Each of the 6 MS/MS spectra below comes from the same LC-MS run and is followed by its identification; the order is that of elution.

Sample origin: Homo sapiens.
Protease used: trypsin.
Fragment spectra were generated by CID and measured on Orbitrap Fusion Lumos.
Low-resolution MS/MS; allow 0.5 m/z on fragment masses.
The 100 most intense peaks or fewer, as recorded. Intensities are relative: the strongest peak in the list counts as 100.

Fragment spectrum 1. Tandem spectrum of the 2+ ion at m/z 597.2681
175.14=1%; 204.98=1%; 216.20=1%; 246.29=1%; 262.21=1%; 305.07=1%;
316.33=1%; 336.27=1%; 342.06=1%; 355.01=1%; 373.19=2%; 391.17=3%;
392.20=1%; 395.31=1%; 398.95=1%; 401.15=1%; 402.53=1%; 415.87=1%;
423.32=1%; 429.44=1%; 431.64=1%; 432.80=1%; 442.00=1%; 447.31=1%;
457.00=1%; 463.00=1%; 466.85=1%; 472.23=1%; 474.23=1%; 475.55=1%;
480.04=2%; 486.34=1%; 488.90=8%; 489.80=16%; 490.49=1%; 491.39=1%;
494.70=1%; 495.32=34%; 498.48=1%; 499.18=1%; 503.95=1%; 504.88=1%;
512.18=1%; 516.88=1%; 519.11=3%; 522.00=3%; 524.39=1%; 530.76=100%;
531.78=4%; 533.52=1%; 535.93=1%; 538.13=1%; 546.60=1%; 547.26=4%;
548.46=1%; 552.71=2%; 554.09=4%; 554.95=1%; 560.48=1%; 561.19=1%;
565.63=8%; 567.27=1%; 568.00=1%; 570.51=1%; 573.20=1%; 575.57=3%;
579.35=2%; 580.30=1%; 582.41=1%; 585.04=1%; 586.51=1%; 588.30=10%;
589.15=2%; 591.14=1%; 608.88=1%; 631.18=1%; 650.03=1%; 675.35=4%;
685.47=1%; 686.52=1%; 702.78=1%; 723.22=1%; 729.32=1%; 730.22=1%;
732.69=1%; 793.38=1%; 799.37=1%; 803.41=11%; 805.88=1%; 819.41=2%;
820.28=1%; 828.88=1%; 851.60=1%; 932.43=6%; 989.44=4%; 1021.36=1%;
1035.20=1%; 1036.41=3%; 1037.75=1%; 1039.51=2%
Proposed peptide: [TMT6plex]-AQDMQEGAD (90%)
Formula: C44[13C]4H77N12[15N]O20S
Matched intensity: 15%
What each peak is:
- 391.17: y(4)
- 519.11: y(5)
- 675.35: b(4)
- 803.41: b(5)
- 932.43: b(6)
- 989.44: b(7)
- 373.19: y(4)-H2O
- 588.30: parent-H2O^2
- 392.20: y(4) iso1

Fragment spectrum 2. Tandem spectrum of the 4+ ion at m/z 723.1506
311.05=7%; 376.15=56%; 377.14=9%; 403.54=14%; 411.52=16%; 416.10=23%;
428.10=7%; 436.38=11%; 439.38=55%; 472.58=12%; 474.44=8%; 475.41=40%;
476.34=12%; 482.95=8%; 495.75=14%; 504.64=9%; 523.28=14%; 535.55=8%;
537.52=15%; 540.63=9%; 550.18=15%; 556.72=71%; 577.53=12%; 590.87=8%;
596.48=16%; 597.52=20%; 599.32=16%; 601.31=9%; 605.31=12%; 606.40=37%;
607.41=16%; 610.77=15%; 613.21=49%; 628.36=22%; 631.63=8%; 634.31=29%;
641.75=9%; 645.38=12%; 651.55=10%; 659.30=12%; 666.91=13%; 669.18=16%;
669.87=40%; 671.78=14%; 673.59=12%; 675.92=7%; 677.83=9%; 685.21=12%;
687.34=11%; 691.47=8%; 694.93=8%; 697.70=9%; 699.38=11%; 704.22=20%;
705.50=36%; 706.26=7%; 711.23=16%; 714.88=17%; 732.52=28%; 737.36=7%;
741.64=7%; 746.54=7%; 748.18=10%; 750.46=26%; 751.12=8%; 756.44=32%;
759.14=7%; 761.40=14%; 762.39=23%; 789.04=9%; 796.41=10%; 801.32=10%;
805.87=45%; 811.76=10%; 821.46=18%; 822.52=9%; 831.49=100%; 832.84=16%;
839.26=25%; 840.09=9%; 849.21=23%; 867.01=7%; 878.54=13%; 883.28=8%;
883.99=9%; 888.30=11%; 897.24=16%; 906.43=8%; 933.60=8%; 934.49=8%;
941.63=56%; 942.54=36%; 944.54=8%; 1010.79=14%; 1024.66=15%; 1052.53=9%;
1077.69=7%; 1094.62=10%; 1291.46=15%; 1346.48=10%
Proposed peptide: [TMT6plex]-VVSPGIDLSGLTLQSNAPSSMMVK[TMT6plex] (90%)
Formula: C120[13C]8H219N29[15N]2O39S2
Matched intensity: 23%
What each peak is:
- 376.15: y(1)
- 475.41: y(2)
- 606.40: y(3)
- 737.36: y(4)
- 597.52: y(9)^2
- 761.40: y(12)^2
- 428.10: b(2)
- 1010.79: b(8)
- 685.21: b(12)^2
- 741.64: b(13)^2
- 805.87: b(14)^2
- 849.21: b(15)^2
- 906.43: b(16)^2
- 941.63: b(17)^2
- 675.92: b(12)-H2O^2
- 897.24: y(15)^2 or b(16)-H2O^2
- 377.14: y(1) iso1
- 476.34: y(2) iso1
- 607.41: y(3) iso1

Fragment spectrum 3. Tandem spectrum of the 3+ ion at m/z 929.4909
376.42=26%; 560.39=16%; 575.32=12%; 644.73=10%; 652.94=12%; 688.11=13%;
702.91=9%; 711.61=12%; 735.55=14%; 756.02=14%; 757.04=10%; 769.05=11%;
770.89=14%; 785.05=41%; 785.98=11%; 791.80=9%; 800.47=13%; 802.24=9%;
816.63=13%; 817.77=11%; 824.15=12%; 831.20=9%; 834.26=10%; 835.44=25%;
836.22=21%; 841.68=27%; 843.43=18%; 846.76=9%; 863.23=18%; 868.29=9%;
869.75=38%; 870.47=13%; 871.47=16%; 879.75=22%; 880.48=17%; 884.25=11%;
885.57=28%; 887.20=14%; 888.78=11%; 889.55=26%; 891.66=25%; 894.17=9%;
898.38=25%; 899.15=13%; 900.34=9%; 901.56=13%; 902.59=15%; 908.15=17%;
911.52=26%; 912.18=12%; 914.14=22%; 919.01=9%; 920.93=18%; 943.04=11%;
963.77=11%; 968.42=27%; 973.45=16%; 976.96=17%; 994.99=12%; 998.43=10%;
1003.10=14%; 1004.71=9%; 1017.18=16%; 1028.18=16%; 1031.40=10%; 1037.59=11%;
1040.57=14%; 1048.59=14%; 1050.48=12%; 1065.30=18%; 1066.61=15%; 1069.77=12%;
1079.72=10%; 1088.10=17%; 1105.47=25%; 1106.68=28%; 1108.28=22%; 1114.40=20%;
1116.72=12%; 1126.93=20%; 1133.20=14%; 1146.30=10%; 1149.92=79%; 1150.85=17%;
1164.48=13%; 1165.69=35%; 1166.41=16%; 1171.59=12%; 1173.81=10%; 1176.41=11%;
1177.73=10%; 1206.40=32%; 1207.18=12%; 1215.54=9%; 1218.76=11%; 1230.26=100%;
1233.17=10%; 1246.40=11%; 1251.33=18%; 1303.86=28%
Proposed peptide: [TMT6plex]-IVDDC[Carbamidomethyl]GGAFTM[Oxidation]GVIGGGVFQAIK[TMT6plex] (90%)
Formula: C118[13C]8H202N28[15N]2O36S2
Matched intensity: 24%
What each peak is:
- 376.42: y(1)
- 560.39: y(3)
- 835.44: y(5)
- 1048.59: y(8)
- 1218.76: y(10)
- 688.11: y(12)^2
- 885.57: y(15)^2
- 1164.48: b(9)
- 735.55: b(12)^2
- 785.05: b(13)^2
- 841.68: b(14)^2
- 869.75: b(15)^2
- 1149.92: b(21)^2
- 1206.40: b(22)^2
- 871.47: b(6)-H2O
- 889.55: b(6) or b(16)-H2O^2

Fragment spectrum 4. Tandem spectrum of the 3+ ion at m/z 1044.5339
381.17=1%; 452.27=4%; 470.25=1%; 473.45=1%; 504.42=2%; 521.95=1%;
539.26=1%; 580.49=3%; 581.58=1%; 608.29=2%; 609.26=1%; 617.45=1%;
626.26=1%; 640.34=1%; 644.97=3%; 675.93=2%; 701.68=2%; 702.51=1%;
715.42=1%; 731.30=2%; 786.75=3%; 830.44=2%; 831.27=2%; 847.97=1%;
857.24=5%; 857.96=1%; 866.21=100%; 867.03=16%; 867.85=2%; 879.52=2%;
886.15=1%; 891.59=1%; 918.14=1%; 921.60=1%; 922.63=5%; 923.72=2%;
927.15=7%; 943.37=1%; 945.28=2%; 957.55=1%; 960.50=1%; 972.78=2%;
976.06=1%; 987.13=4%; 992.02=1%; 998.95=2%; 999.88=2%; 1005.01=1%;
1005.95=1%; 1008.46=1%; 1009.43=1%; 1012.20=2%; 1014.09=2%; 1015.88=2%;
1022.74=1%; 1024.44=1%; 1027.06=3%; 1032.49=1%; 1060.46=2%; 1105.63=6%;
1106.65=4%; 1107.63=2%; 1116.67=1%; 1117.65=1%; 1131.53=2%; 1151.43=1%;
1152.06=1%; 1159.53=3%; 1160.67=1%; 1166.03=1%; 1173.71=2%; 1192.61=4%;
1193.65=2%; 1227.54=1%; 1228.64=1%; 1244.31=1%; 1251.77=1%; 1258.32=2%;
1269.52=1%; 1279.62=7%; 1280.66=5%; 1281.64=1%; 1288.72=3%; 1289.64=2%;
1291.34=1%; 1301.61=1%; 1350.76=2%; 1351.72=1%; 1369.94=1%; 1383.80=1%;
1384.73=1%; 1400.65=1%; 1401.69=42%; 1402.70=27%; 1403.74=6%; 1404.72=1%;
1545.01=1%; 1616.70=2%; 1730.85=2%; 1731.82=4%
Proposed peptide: [TMT6plex]-QGGQMVDDVELPPWASSPEDFLQK[TMT6plex] (99%)
Formula: C134[13C]8H217N31[15N]2O44S
Matched intensity: 63%
What each peak is:
- 1105.63: y(7)
- 1192.61: y(8)
- 1279.62: y(9)
- 1350.76: y(10)
- 1730.85: y(13)
- 866.21: y(13)^2
- 922.63: y(14)^2
- 987.13: y(15)^2
- 830.44: b(6)
- 1060.46: b(8)
- 1159.53: b(9)
- 1288.72: b(10)
- 1401.69: b(11)
- 927.15: b(15)^2
- 831.27: b(6) iso1
- 1106.65: y(7) iso1
- 1160.67: b(9) iso1
- 1193.65: y(8) iso1
- 1280.66: y(9) iso1
- 1289.64: b(10) iso1
- 1351.72: y(10) iso1
- 1402.70: b(11) iso1

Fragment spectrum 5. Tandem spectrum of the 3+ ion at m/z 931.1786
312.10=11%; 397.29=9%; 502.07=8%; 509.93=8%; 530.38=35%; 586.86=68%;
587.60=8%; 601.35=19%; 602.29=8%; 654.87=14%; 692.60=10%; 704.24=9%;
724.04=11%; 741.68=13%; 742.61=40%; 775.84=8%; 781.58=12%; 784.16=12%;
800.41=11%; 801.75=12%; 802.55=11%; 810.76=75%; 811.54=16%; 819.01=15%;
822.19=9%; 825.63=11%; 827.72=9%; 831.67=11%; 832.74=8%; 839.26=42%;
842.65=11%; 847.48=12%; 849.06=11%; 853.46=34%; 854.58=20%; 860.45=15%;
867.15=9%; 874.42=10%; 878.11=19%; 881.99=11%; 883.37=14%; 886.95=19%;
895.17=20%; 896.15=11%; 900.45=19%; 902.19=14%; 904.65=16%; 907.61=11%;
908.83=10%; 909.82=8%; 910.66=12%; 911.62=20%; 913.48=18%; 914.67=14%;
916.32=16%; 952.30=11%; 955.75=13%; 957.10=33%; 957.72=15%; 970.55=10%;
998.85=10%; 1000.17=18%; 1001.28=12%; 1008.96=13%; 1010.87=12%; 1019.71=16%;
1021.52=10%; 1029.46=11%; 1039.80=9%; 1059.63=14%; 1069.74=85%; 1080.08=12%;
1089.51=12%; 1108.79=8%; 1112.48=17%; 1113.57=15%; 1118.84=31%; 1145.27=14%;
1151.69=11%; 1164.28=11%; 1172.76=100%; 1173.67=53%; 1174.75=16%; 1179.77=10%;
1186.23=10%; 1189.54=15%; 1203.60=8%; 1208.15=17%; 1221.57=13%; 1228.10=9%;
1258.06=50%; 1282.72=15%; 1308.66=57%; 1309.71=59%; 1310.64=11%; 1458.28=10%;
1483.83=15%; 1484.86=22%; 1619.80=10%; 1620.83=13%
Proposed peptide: [TMT6plex]-SPVLTFAGGLPDVPVTSAPVTAFYR (90%)
Formula: C128[13C]4H204N29[15N]O36
Matched intensity: 34%
What each peak is:
- 853.46: y(7)
- 1112.48: y(10)
- 1308.66: y(12)
- 654.87: y(12)^2
- 1619.80: y(15)
- 810.76: y(15)^2
- 867.15: y(16)^2
- 1189.54: y(23)^2
- 874.42: b(6)
- 1059.63: b(9)
- 530.38: b(9)^2
- 1172.76: b(10)
- 586.86: b(10)^2
- 1483.83: b(13)
- 742.61: b(13)^2
- 1118.84: b(21)^2
- 854.58: y(7) iso1
- 1113.57: y(10) iso1
- 1173.67: b(10) iso1

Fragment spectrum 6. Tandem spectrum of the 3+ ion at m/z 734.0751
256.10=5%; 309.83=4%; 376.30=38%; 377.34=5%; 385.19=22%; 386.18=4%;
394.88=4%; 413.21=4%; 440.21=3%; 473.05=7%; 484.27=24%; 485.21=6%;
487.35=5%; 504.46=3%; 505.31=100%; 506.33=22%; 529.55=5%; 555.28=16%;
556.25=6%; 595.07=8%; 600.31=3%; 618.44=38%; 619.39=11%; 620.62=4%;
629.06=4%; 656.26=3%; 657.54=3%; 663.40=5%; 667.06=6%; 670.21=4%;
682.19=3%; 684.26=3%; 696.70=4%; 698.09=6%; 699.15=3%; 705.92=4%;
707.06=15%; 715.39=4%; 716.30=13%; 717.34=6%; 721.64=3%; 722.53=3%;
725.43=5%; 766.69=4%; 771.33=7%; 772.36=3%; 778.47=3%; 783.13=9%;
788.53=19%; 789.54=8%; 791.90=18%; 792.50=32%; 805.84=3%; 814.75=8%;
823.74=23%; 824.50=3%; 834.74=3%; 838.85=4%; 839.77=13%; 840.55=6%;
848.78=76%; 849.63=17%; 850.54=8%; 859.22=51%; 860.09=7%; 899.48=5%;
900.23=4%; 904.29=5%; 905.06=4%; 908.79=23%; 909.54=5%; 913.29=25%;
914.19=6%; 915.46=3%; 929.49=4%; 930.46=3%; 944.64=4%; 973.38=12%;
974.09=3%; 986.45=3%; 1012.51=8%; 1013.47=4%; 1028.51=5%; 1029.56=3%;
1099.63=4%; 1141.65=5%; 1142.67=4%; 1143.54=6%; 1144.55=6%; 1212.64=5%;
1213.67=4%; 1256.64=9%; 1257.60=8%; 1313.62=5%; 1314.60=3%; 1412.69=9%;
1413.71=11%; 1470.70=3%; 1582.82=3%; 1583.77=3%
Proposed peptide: [Acetyl]-AAAEVADTQLMLGVGLIEK[TMT6plex] (99%)
Formula: C94[13C]4H167N22[15N]O31S
Matched intensity: 68%
What each peak is:
- 376.30: y(1)
- 505.31: y(2)
- 618.44: y(3)
- 788.53: y(5)
- 944.64: y(7)
- 595.07: y(9)^2
- 823.74: y(13)^2
- 859.22: y(14)^2
- 908.79: y(15)^2
- 973.38: y(16)^2
- 256.10: b(3)
- 385.19: b(4)
- 484.27: b(5)
- 555.28: b(6)
- 771.33: b(8)
- 899.48: b(9)
- 1012.51: b(10)
- 1143.54: b(11)
- 1256.64: b(12)
- 1313.62: b(13)
- 1412.69: b(14)
- 707.06: b(14)^2
- 1582.82: b(16)
- 791.90: b(16)^2
- 848.78: b(17)^2
- 913.29: b(18)^2
- 487.35: y(2)-H2O
- 783.13: b(16)-H2O^2
- 377.34: y(1) iso1
- 386.18: b(4) iso1
- 485.21: b(5) iso1
- 506.33: y(2) iso1
- 556.25: b(6) iso1
- 619.39: y(3) iso1
- 772.36: b(8) iso1
- 789.54: y(5) iso1
- 1013.47: b(10) iso1
- 1144.55: b(11) iso1
- 1257.60: b(12) iso1
- 1314.60: b(13) iso1
- 1583.77: b(16) iso1